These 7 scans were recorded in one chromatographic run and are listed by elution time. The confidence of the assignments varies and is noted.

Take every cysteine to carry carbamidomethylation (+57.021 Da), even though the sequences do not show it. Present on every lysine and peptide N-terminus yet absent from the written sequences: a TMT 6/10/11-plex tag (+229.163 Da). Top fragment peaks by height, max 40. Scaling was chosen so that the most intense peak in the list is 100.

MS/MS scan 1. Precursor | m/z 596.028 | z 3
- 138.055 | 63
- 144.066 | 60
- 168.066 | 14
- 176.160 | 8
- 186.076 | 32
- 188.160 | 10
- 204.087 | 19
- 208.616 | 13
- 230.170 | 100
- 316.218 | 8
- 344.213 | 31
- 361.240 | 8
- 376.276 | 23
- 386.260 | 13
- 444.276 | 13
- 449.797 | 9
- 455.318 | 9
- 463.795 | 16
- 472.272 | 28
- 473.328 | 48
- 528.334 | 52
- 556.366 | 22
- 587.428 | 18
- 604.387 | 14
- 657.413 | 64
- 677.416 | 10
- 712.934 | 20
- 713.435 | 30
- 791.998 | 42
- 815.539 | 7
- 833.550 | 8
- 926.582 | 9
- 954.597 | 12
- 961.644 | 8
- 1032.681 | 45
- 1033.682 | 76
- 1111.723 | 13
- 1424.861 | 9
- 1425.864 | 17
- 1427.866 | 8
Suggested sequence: no confident match

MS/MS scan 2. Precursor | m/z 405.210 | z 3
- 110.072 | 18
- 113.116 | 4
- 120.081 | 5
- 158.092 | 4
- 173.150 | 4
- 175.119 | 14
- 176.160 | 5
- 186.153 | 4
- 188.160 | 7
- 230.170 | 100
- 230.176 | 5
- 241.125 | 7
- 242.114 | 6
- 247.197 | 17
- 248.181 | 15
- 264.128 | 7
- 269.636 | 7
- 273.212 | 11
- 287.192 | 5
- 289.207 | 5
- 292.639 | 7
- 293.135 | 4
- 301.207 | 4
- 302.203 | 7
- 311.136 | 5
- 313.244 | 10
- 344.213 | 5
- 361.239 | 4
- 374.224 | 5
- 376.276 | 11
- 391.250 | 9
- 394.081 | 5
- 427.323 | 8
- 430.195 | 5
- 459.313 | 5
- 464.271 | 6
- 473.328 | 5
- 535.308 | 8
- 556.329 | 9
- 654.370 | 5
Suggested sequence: unidentified

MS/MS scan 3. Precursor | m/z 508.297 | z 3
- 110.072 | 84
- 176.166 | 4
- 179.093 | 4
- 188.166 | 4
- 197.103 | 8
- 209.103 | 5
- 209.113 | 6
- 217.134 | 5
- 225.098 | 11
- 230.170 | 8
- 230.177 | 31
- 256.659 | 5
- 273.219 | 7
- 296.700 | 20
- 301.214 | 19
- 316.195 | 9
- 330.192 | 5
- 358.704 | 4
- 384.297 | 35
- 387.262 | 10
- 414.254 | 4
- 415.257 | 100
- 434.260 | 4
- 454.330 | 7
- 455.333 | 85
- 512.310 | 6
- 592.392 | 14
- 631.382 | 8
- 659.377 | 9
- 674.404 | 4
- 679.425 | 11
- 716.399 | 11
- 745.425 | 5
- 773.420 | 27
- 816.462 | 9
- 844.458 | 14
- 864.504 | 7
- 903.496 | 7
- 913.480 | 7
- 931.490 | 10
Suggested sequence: no confident match

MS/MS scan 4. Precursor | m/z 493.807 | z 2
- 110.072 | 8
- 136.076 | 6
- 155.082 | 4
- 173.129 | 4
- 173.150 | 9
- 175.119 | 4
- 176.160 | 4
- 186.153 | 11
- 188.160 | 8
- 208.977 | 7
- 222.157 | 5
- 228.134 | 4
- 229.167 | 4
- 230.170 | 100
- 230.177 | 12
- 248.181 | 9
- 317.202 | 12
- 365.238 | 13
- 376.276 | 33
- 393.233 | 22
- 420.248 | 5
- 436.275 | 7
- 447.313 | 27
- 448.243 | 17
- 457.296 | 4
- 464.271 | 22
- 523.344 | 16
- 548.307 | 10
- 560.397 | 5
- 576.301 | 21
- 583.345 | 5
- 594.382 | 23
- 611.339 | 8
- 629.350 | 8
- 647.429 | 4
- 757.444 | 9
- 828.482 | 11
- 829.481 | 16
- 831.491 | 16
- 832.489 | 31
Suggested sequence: unidentified

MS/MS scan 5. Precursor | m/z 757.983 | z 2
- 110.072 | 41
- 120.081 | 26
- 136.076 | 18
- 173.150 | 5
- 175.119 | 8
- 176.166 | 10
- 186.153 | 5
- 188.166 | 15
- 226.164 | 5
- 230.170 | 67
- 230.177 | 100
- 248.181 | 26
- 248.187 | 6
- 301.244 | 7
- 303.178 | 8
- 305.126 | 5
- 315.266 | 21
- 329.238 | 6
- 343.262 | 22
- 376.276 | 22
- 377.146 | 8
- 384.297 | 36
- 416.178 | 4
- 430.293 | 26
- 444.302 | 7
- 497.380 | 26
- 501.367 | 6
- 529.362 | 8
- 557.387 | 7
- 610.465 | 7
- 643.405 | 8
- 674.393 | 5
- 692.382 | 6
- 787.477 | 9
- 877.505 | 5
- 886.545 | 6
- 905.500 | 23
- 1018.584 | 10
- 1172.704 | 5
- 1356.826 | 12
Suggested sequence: unknown

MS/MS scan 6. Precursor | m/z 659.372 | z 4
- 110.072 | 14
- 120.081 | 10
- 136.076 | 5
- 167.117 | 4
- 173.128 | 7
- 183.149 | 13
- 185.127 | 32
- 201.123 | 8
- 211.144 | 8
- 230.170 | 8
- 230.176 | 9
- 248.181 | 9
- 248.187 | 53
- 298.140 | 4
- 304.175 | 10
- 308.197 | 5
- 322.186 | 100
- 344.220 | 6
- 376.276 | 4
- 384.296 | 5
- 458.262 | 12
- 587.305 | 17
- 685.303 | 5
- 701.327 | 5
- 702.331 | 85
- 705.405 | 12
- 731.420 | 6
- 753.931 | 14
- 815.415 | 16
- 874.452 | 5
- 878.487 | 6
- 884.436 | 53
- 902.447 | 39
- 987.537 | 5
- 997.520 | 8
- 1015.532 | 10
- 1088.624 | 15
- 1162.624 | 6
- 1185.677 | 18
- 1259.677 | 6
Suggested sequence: no confident match

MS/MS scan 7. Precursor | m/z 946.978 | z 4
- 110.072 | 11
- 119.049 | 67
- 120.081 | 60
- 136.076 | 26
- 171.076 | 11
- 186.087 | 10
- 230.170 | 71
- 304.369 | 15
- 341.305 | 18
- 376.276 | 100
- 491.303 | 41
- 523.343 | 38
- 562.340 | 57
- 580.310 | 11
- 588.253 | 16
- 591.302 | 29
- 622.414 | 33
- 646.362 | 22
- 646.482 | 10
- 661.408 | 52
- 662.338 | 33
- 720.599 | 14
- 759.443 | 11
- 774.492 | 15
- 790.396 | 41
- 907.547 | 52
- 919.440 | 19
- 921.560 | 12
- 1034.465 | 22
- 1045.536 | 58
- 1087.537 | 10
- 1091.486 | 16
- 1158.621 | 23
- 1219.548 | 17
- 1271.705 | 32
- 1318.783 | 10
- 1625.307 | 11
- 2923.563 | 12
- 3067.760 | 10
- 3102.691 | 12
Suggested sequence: unknown
Some peaks fit a peptide that may have been co-isolated: SVTELNGDIITNTMTLGDIVFK [z=3] - 376.276: y1 | 523.343: y2 | 622.414: y3 | 646.362: b4 | 759.443: b5 | 907.547: y6 | 1045.536: b8 | 1158.621: b9 | 1271.705: b10

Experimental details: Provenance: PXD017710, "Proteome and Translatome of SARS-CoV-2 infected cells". The origin of the sample is Homo sapiens. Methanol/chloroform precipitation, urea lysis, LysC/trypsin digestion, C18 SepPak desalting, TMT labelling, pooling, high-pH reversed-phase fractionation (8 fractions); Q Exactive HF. The digesting enzyme was trypsin. Precursors were fragmented using HCD; instrument: Q Exactive HF.